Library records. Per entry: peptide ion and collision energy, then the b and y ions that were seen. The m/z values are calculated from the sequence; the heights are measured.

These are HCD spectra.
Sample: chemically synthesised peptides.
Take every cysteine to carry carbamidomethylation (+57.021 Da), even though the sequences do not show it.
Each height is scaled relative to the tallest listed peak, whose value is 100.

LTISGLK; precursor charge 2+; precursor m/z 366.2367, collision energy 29
147.113 12 y1
215.139 29 b2
260.197 6 y2
317.218 12 y3
404.250 44 y4
472.277 1 b5
517.334 100 y5
618.382 95 y6

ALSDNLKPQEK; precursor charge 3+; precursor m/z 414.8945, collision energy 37
147.113 29 y1
185.128 21 b2
276.155 17 y2
387.187 11 b4
404.214 7 y3
428.748 7 y7++
486.261 4 y8++
501.267 100 y4
529.777 12 y9++
629.362 29 y5
742.446 11 y6
839.462 3 b8
856.489 3 y7

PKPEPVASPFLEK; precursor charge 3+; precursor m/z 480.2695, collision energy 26
147.113 4 y1
226.155 9 b2
226.629 1 b4++
275.155 22 b5++
276.155 5 y2
317.184 41 y5++
323.208 2 b3
324.689 55 b6++
360.208 19 b7++
360.700 25 y6++
389.239 6 y3
396.219 1 y7++
403.724 20 b8++
452.250 10 b4
494.279 11 y9++
536.308 9 y4
549.303 4 b5
607.327 3 y11++
633.361 68 y5
646.848 1 b12++
648.372 12 b6
671.374 3 y12++
719.409 12 b7
720.393 49 y6
791.430 100 y7
806.441 8 b8
890.498 6 y8
987.551 5 y9

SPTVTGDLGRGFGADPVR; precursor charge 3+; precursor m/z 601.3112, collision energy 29
175.119 5 y1
185.092 10 b2
186.124 1 y3++
286.140 8 b3
371.240 41 y3
385.208 5 b4
486.256 3 b5
492.759 1 b10++
516.273 4 y10++
543.277 1 b6
572.815 17 y11++
614.326 2 y6
630.328 6 y12++
658.304 2 b7
658.833 32 b14++
658.839 32 y13++
709.363 100 y14++
716.347 4 b15++
758.897 40 y15++
771.388 2 b8
809.421 53 y16++
814.407 3 b17++
818.416 2 y8
828.410 1 b9
857.947 2 y17++

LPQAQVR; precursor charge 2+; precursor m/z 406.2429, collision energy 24
175.119 3 y1
211.144 5 b2
274.187 1 y2
301.174 3 y5++
339.203 1 b3
349.701 100 y6++
410.240 1 b4
473.283 8 y4
538.298 1 b5
601.342 16 y5
698.394 7 y6

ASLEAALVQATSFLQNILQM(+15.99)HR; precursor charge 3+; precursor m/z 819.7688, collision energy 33
175.119 57 y1
401.203 36 b4
459.213 30 y3
472.240 45 b5
700.356 66 y5
787.909 49 y13++
813.440 59 y6
851.938 62 y14++
901.473 100 y15++
927.483 72 y7
993.533 42 y17++
1055.542 72 y8
1168.625 48 y9
1315.694 35 y10
1402.726 35 y11
1402.758 35 b14

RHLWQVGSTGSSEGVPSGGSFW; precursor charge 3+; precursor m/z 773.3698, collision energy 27
205.097 96 y1
352.166 36 y2
361.198 6 b5++
407.251 5 b3
593.331 6 b4
605.310 6 b11++
713.347 22 b13++
721.389 15 b5
737.325 86 y7
741.858 100 b14++
791.392 95 b15++
820.458 22 b6
839.918 7 b16++
911.945 7 b18++
940.456 18 b19++
983.972 26 b20++
1057.506 26 b21++
1065.559 7 b9
1581.777 15 b15

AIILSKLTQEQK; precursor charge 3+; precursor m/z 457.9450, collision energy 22
147.113 1 y1
185.128 15 b2
275.171 1 y2
298.213 3 b3
404.214 1 y3
411.297 1 b4
437.753 2 y7++
481.269 12 y8++
532.273 1 y4
537.811 30 y9++
594.353 100 y10++
633.320 2 y5
650.895 2 y11++
746.404 2 y6
874.499 1 y7
961.531 2 y8
1074.615 1 y9